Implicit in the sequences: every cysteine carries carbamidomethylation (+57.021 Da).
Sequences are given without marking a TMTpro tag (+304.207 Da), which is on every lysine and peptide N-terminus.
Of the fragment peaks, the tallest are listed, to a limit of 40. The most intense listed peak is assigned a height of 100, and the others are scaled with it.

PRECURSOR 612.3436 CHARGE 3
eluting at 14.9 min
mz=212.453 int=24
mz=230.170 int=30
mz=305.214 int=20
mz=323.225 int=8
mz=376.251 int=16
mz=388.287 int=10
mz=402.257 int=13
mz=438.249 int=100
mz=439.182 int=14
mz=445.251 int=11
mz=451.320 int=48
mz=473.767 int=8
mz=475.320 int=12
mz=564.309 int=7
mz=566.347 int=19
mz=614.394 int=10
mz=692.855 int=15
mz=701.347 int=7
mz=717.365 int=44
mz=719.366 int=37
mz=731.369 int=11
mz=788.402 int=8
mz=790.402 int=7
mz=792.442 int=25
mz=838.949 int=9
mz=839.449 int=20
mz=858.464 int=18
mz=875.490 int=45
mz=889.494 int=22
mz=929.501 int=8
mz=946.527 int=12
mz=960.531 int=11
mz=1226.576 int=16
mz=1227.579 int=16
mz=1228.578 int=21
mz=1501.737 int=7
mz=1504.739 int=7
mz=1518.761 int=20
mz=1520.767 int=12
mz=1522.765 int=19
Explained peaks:
451.320 y1
566.347 y2
792.442 y4
889.494 y5
445.251 y5^2+
960.531 y6
376.251 b1
475.320 b2
875.490 b5
438.249 b5^2+
946.527 b6
473.767 b6^2+
692.855 b10^2+
614.394 b3-NH3
858.464 b5-NH3
929.501 b6-NH3
439.182 int. PPED
305.214 tag ion
Top candidate: AVREDAPPEDK, probability 0.99
Elemental formula: C67[13C]14H133N17[15N]4O26 | Explained intensity: 54% | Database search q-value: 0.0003

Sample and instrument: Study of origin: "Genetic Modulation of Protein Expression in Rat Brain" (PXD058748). organism=Rattus norvegicus. The sample: material: whole brain. Digested with trypsin. The instrument was Orbitrap Fusion, and the fragmentation method was HCD.